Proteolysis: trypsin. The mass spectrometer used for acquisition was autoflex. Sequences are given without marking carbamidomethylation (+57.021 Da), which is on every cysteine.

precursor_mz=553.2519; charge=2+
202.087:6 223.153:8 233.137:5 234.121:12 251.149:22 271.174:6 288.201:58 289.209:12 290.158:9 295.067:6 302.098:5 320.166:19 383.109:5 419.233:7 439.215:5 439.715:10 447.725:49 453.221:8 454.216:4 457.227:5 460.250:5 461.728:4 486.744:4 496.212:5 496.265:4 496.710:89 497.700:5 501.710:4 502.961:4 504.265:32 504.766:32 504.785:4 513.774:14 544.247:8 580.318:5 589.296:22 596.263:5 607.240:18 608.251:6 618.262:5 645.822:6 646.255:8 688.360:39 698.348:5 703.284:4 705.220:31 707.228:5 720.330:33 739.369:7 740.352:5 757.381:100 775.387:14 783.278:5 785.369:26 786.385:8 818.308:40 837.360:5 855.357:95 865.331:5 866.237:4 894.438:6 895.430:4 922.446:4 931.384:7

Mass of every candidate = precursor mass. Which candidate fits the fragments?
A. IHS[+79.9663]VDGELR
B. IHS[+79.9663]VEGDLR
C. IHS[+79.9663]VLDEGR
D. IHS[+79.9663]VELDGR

Answer: B

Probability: 99%
Fragment annotation: y2 = 288.201, y4 = 460.250, y5 = 589.296, y6 = 688.360, y7 = 855.357, y8(2+) = 496.710, b2 = 251.149, b5 = 646.255, b6 = 703.284, b7 = 818.308, b8 = 931.384, y2-NH3 = 271.174, y7-H3PO4 = 757.381, y7-H2O = 837.360, y8-H3PO4 = 894.438, y8-H3PO4(2+) = 447.725, b2-H2O = 233.137, b3-H3PO4 = 320.166, b4-H3PO4 = 419.233, b7-H3PO4 = 720.330, a2 = 223.153, a5 = 618.262, p-H3PO4(2+) = 504.265, p-H2O(2+) = 544.247, internal EGD = 302.098, p-H3PO4(2+) 13C = 504.766